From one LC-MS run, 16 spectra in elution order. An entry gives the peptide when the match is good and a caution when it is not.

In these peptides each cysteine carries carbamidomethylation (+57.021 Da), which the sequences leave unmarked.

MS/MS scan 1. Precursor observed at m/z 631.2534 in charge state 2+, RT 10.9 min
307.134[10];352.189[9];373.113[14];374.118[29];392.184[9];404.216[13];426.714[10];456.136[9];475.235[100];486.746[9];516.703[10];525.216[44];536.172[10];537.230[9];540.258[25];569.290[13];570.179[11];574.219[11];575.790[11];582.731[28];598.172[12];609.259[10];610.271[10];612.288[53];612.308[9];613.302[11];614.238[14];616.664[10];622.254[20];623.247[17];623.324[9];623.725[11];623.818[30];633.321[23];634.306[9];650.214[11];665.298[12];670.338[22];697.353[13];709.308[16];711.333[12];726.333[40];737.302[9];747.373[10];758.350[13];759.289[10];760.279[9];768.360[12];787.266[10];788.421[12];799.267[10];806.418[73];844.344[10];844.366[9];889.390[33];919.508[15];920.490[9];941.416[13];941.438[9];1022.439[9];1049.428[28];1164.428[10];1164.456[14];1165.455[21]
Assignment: PDCYNHHYR (99%)
Peak labels:
* 373.113 = b3
* 475.235 = y3
* 516.703 = y7-NH3²⁺
* 525.216 = y7²⁺
* 536.172 = b4
* 574.219 = y8-NH3²⁺
* 582.731 = y8²⁺
* 612.288 = y4
* 622.254 = p-H2O²⁺
* 650.214 = b5
* 709.308 = y5-NH3
* 726.333 = y5
* 787.266 = b6
* 889.390 = y6
* 1049.428 = y7
* 1164.456 = y8
* 1165.455 = y8 isotope

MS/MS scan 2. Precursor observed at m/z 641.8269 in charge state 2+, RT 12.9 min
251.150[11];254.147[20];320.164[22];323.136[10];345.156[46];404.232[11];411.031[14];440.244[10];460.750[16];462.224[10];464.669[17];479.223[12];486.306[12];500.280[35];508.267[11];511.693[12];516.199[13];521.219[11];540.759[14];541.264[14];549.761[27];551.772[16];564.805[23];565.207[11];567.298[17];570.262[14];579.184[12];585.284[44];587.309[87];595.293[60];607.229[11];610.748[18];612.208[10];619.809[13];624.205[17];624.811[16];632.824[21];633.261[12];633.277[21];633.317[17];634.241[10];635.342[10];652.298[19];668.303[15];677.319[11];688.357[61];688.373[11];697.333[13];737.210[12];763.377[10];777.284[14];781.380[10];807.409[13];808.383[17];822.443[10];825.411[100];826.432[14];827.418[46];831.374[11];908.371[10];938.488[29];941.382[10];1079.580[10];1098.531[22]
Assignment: LACIHTSPLN(deam)R (45%); or LACIHTSPIN(deam)R (45%)
Peak labels for the first candidate:
* 251.150 = IH internal
* 345.156 = b3
* 460.750 = y8-H2O²⁺
* 500.280 = y4
* 540.759 = y9-H2O²⁺
* 541.264 = y9-NH3²⁺
* 549.761 = y9²⁺
* 567.298 = a5
* 585.284 = y10²⁺
* 587.309 = y5
* 595.293 = b5
* 632.824 = p-H2O²⁺
* 633.317 = p-NH3²⁺
* 688.357 = y6
* 807.409 = y7-H2O
* 808.383 = y7-NH3
* 825.411 = y7
* 938.488 = y8
* 1098.531 = y9

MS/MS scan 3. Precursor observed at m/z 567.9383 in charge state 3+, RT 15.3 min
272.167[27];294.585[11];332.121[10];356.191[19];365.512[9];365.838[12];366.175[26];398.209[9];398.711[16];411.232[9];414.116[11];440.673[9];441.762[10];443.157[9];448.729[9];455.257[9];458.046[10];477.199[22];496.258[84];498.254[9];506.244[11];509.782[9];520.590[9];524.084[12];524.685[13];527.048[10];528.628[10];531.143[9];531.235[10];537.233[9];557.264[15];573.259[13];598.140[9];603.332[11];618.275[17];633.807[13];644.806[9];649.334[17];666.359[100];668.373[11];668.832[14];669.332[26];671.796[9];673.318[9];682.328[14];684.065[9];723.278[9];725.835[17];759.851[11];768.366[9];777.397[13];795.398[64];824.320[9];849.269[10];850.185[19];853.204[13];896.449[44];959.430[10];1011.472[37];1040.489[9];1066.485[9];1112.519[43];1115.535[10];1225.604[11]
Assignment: AYNQITDTEGISHPR (99%)
Peak labels:
* 272.167 = y2
* 332.121 = b3-NH3
* 356.191 = NQI internal
* 398.209 = y7²⁺
* 448.729 = y8²⁺
* 477.199 = b4
* 496.258 = y4
* 506.244 = y9²⁺
* 573.259 = b5-NH3
* 649.334 = y6-NH3
* 666.359 = y6
* 668.832 = y12-NH3²⁺
* 673.318 = b6-H2O
* 725.835 = y13-NH3²⁺
* 777.397 = y7-H2O
* 795.398 = y7
* 896.449 = y8
* 1011.472 = y9
* 1112.519 = y10
* 1225.604 = y11

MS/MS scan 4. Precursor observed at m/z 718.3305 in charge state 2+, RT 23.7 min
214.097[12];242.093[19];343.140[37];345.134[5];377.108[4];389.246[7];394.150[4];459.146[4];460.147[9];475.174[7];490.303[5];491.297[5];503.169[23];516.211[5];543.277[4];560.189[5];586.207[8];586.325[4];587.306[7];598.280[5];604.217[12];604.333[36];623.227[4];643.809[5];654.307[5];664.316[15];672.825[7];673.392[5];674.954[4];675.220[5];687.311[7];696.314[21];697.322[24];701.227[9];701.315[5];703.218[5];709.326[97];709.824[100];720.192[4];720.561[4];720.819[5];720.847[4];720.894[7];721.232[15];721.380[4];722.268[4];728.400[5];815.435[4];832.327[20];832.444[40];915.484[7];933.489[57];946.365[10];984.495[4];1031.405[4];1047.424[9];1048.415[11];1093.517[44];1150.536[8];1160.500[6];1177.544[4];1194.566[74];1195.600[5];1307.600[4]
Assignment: no peptide assigned

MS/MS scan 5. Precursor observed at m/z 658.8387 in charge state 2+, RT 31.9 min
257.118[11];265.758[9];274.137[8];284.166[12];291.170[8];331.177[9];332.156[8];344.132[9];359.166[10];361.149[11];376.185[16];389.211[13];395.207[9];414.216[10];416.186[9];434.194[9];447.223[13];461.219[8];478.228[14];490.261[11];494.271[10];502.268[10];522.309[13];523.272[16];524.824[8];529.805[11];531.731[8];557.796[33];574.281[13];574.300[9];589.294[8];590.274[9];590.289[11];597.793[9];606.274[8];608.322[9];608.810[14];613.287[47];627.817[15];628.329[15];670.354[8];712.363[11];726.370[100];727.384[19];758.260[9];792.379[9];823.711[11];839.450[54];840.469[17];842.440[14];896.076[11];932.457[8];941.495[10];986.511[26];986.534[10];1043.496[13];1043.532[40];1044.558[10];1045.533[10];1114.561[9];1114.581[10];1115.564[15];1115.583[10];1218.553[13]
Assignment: TTAGFIIEAEHK (99%)
Peak labels:
* 274.137 = b3
* 284.166 = y2
* 395.207 = y3-H2O
* 478.228 = b5
* 557.796 = y10²⁺
* 608.322 = y11²⁺
* 613.287 = y5
* 726.370 = y6
* 839.450 = y7
* 986.534 = y8
* 1043.532 = y9
* 1114.581 = y10
* 1115.583 = y10 isotope

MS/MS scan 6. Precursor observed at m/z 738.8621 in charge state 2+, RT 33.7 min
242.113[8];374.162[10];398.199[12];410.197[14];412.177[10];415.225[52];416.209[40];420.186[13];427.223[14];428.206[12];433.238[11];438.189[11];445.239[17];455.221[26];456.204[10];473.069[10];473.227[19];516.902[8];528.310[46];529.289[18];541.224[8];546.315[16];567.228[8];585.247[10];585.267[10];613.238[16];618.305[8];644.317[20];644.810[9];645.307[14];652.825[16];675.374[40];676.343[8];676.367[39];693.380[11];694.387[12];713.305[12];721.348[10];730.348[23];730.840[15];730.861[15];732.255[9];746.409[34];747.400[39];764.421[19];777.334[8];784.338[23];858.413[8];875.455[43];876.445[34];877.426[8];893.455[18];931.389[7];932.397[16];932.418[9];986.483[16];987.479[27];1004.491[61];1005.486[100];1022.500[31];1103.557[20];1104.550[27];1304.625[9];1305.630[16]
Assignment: TASNVEEAFINT(-h2o)AK (75%); or TASNVEE(-h2o)AFINTAK (10%); or TASNVE(-h2o)EAFINTAK (5%); or other (10%)
Peak labels for the first candidate:
* 242.113 = b3-H2O
* 374.162 = b4
* 398.199 = y4-NH3
* 415.225 = y4
* 455.221 = b5-H2O
* 456.204 = b5-NH3
* 473.227 = b5
* 528.310 = y5
* 585.247 = b6-NH3
* 652.825 = y12²⁺
* 675.374 = y6
* 713.305 = b7-H2O
* 730.348 = p-NH3²⁺
* 746.409 = y7
* 784.338 = b8-H2O
* 875.455 = y8
* 986.483 = y9-H2O
* 1004.491 = y9
* 1103.557 = y10
* 1304.625 = y12

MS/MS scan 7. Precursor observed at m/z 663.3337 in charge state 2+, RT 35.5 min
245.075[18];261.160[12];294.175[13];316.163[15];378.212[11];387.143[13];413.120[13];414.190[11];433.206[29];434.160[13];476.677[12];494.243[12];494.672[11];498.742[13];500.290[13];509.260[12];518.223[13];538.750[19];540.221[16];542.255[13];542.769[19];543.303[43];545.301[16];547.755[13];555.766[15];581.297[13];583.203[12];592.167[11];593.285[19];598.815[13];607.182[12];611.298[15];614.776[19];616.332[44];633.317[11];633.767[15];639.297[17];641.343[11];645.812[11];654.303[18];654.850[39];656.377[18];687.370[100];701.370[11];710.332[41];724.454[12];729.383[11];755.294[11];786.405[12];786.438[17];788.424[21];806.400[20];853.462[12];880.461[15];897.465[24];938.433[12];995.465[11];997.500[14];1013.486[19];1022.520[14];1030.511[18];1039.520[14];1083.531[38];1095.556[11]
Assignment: LEADE(-h2o)VAAQLER (80%); or LEAD(-h2o)EVAAQLER (10%)
Peak labels for the first candidate:
* 540.221 = b5
* 545.301 = y4
* 611.298 = a6
* 616.332 = y5
* 639.297 = b6
* 687.370 = y6
* 710.332 = b7
* 786.438 = y7
* 880.461 = y8-NH3
* 897.465 = y8
* 995.465 = y9-NH3
* 1022.520 = b10
* 1083.531 = y10

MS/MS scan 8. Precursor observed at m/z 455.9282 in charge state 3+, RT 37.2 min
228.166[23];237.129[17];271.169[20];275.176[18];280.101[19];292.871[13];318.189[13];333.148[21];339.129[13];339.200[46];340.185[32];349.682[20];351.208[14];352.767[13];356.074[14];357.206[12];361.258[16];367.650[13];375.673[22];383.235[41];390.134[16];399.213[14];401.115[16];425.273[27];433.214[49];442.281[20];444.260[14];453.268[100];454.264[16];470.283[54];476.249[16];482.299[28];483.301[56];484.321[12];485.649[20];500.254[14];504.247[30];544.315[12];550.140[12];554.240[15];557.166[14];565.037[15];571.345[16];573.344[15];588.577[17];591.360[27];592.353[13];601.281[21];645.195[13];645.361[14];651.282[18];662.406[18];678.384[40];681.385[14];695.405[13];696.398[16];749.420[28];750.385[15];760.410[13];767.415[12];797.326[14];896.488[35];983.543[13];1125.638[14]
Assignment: KLDLFAN(-nh3)VVHVK (70%); or other (30%)
Peak labels:
* 228.166 = y2-H2O
* 339.200 = b3-H2O
* 340.185 = b3-NH3
* 357.206 = b3
* 383.235 = y3
* 433.214 = N(-nh3)VVH internal
* 453.268 = b4-NH3
* 482.299 = y4
* 678.384 = y6
* 749.420 = y7
* 896.488 = y8
* 983.543 = b9

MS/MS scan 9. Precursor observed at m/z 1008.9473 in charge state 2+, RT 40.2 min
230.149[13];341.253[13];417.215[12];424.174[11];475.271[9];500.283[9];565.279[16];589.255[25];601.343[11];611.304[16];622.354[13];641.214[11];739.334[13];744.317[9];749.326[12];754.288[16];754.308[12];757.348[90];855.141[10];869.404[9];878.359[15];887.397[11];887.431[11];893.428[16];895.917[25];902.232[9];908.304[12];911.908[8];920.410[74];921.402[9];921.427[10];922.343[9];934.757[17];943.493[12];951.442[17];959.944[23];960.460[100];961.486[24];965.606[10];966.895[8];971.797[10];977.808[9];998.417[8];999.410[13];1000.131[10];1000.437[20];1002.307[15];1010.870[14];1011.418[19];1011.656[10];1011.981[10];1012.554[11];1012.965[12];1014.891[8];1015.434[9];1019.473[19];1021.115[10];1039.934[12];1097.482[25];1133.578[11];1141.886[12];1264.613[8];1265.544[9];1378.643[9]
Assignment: KTS(ph)EDIMLVYPAGDQNR (90%); or KT(ph)SEDIMLVYPAGDQNR (5%)
Peak labels for the first candidate:
* 230.149 = b2
* 417.215 = y3
* 589.255 = y5
* 641.214 = b5
* 739.334 = y7-H2O
* 754.308 = b6
* 757.348 = y7
* 895.917 = y16-H3PO4²⁺
* 920.410 = y8
* 959.944 = p-H3PO4²⁺
* 998.417 = b8
* 1000.437 = p-NH3²⁺
* 1019.473 = y9
* 1097.482 = b9

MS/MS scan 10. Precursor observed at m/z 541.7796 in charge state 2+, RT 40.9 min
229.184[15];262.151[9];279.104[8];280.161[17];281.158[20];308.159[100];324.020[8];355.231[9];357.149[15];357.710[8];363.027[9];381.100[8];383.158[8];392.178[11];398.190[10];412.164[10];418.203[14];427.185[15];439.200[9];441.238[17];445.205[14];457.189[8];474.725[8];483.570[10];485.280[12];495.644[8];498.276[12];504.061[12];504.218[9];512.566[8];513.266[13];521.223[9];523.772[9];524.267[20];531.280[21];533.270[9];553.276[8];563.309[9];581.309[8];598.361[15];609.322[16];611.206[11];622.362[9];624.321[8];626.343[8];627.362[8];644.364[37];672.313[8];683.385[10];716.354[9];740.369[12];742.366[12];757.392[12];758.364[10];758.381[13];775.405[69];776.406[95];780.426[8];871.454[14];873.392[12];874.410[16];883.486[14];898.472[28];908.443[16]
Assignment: D(-h2o)PIMILQDR (85%); or other (15%)
Peak labels:
* 280.161 = a3
* 308.159 = b3
* 355.231 = ILQ internal
* 418.203 = y3
* 439.200 = b4
* 513.266 = y4-H2O
* 531.280 = y4
* 533.270 = p-NH3²⁺
* 626.343 = y5-H2O
* 644.364 = y5
* 757.392 = y6-H2O
* 758.381 = y6-NH3
* 775.405 = y6
* 776.406 = b7-NH3
* 871.454 = y7-NH3
* 908.443 = b8

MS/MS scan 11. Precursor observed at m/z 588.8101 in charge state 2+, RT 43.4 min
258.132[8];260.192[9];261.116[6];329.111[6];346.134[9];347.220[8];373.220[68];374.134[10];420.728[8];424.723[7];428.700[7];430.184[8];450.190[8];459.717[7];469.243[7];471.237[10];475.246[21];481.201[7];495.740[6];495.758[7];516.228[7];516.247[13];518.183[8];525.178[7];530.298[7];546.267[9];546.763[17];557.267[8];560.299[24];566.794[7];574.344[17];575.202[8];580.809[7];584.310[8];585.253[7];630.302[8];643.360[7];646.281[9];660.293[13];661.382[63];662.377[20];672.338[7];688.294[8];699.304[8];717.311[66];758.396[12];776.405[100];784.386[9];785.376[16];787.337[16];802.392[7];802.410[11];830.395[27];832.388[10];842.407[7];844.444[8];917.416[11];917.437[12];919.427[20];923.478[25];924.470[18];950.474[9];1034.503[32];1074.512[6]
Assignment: GIT(-h2o)FDSGGISIK (85%); or other (15%)
Peak labels:
* 260.192 = y2
* 346.134 = T(-h2o)FD internal
* 347.220 = y3
* 516.247 = b5
* 560.299 = y11²⁺
* 574.344 = y6
* 585.253 = b6-H2O
* 643.360 = y7-H2O
* 660.293 = b7
* 661.382 = y7
* 699.304 = b8-H2O
* 717.311 = b8
* 758.396 = y8-H2O
* 776.405 = y8
* 830.395 = b9
* 917.437 = b10
* 923.478 = y9

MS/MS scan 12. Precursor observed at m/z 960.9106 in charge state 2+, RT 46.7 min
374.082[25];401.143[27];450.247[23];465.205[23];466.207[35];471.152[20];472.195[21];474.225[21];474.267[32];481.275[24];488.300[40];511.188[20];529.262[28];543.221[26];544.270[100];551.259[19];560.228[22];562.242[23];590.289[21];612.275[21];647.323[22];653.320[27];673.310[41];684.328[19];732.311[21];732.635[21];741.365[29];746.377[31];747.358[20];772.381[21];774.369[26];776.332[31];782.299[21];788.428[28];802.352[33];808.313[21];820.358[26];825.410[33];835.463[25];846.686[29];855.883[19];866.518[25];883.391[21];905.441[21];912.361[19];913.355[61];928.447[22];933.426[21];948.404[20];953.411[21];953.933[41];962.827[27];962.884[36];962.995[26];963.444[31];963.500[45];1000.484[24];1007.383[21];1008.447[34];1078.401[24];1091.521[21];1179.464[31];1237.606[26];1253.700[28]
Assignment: LGEMIETAYGEN(deam)FACSK (40%); or other (60%)
Peak labels:
* 465.205 = y4
* 544.270 = b5
* 612.275 = y5
* 673.310 = b6
* 913.355 = y8
* 1008.447 = b9

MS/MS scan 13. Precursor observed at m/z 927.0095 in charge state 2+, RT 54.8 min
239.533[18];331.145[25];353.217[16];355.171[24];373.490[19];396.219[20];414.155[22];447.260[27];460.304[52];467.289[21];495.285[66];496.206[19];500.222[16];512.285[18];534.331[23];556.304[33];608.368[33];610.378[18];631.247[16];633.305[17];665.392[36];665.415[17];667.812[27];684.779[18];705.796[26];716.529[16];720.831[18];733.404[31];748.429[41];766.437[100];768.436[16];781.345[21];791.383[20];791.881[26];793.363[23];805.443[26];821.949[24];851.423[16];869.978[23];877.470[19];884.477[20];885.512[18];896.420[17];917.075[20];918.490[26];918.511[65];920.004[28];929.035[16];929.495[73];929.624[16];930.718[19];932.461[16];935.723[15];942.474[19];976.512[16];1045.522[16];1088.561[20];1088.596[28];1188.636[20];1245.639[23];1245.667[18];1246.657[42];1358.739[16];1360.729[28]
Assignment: PLGQVLGTPSVAGSESLLK (90%)
Peak labels:
* 396.219 = b4
* 460.304 = y4
* 495.285 = b5
* 608.368 = b6
* 665.392 = b7
* 733.404 = y7
* 748.429 = b8-H2O
* 766.437 = b8
* 821.949 = y17²⁺
* 869.978 = y18-NH3²⁺
* 918.511 = p-NH3²⁺
* 1188.636 = y12
* 1245.667 = y13
* 1246.657 = b14-H2O
* 1358.739 = y14

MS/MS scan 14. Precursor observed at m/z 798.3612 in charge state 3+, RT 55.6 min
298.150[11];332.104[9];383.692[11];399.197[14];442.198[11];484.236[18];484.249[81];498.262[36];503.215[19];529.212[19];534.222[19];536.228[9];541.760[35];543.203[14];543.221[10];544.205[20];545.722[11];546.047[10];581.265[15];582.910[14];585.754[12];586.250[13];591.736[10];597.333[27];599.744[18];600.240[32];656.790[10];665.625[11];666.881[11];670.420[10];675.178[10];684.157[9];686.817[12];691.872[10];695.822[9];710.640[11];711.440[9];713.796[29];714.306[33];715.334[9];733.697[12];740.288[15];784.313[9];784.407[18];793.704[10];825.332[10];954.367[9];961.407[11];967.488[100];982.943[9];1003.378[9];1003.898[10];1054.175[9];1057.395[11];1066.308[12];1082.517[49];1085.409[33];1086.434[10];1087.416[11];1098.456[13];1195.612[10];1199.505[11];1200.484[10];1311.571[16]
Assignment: MENEHVCGGALIDPSWVVTAAH (90%)
Peak labels:
* 298.150 = y3
* 399.197 = y4
* 484.249 = y9²⁺
* 498.262 = y5
* 541.760 = y10²⁺
* 543.203 = b10²⁺
* 597.333 = y6
* 599.744 = b11²⁺
* 713.796 = b13²⁺
* 740.288 = b6
* 967.488 = y9
* 1082.517 = y10
* 1085.409 = b10
* 1195.612 = y11
* 1311.571 = b12

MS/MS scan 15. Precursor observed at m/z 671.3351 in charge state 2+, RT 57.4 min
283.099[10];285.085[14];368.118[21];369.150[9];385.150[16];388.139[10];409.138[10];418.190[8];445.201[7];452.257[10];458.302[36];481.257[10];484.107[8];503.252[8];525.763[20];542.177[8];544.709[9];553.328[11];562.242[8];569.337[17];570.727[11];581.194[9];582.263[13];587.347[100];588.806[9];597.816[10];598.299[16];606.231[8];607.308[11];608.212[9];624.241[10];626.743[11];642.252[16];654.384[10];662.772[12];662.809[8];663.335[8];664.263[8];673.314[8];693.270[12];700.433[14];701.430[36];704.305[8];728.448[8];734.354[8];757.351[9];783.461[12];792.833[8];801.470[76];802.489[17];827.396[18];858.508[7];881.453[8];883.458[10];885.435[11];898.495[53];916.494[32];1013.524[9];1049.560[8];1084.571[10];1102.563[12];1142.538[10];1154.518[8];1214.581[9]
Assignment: EQWD(-h2o)TIEGLIR (65%); or E(-h2o)QWDTIEGLIR (20%); or other (15%)
Peak labels for the first candidate:
* 385.150 = WD(-h2o)T internal
* 458.302 = y4
* 569.337 = y5-H2O
* 587.347 = y5
* 597.816 = y10-H2O²⁺
* 598.299 = y10-NH3²⁺
* 624.241 = b5-H2O
* 642.252 = b5
* 700.433 = y6
* 783.461 = y7-H2O
* 801.470 = y7
* 881.453 = y8-NH3
* 898.495 = y8
* 1084.571 = y9

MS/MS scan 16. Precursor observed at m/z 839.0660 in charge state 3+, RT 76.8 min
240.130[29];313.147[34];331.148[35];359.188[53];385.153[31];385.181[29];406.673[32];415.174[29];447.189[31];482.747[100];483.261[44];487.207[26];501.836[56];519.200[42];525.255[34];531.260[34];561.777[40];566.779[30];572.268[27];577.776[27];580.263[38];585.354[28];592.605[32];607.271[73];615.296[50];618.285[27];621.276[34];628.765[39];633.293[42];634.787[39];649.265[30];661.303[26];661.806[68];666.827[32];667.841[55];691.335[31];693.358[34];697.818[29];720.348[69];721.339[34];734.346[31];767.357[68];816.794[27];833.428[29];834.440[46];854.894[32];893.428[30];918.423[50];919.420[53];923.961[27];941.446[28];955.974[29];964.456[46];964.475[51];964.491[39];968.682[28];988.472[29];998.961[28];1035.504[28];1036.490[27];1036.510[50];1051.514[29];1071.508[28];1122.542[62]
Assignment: GTVTAANSSFLTDGASAMLIMAEEK (90%)
Peak labels:
* 240.130 = b3-H2O
* 359.188 = b4
* 482.747 = y8²⁺
* 483.261 = b6-H2O
* 561.777 = y10²⁺
* 607.271 = y5
* 615.296 = b7
* 720.348 = y6
* 833.428 = y7
* 854.894 = y16-H2O²⁺
* 918.423 = b10-H2O
* 919.420 = b10-NH3
* 964.491 = y8
* 998.961 = y19-H2O²⁺
* 1035.504 = y9
* 1122.542 = y10

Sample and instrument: Recorded for this sample: organism: Macaca fascicularis; material: sperm. The digestion used trypsin. The instrument in this experiment was timsTOF Pro.